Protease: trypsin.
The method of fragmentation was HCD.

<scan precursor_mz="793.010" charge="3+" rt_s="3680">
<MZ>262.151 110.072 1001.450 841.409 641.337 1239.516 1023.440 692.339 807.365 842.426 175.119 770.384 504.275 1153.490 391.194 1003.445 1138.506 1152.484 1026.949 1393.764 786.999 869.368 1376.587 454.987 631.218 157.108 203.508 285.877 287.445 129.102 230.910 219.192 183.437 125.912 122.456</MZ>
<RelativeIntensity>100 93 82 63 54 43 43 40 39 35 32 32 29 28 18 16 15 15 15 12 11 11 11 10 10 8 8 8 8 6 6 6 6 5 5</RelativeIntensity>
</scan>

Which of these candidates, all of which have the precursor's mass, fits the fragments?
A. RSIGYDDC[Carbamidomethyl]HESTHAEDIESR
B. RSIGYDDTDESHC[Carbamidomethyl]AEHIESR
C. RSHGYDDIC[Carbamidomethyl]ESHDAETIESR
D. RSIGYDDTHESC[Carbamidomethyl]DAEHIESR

B; RSIGYDDTDESHC[Carbamidomethyl]AEHIESR. A count of matched b and y ions gives 6 for A, 15 for B, 4 for C and 9 for D.

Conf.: 99%
Peaks accounted for:
- 175.119: y1
- 262.151: y2
- 391.194: y3
- 504.275: y4
- 641.337: y5
- 770.384: y6
- 841.409: y7
- 1001.450: y8
- 1138.506: y9
- 692.339: b6
- 807.365: b7
- 1023.440: b9
- 1152.484: b10
- 1239.516: b11
- 1376.587: b12
- 157.108: y1-H2O
- 786.999: prec-H2O+++
- 110.072: imm H